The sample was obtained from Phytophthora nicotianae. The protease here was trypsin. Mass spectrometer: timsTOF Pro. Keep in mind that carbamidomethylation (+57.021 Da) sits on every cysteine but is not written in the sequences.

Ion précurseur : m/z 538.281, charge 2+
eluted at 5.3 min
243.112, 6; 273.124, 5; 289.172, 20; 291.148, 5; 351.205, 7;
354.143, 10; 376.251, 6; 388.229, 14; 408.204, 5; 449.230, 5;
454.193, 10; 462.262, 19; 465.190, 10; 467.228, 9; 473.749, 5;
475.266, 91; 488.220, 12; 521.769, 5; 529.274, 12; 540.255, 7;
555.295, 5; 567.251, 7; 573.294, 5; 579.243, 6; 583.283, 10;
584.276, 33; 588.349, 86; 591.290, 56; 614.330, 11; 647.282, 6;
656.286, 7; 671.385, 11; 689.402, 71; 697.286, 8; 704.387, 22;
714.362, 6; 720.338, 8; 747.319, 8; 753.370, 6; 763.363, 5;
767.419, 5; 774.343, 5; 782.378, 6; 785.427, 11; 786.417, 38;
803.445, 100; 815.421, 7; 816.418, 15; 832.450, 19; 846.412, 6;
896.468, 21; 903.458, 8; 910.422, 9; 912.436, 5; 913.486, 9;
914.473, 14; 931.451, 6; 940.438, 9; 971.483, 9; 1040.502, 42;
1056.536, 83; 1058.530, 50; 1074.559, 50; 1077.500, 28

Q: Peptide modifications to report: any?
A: Negative.

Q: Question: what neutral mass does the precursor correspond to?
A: First m/z − 1.00728, then × 2: 1074.547 Da.

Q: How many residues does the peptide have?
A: Length: 11 residues.

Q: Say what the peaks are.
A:
mz,ion
388.229,y4
475.266,y5 +S
588.349,y6 +L
689.402,y7 +T
803.445,y8 +N
273.124,b3 +SGQ
488.220,b5 +NT
671.385,y7-H2O
785.427,y8-H2O
786.417,y8-NH3
913.486,y9-H2O
914.473,y9-NH3
971.483,y10-NH3
583.283,b6-H2O
584.276,b6-NH3
529.274,p-H2O++
243.112,internal QN

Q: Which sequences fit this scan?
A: SGQNTLSVGGR
Conf.: 99%
Other candidates: none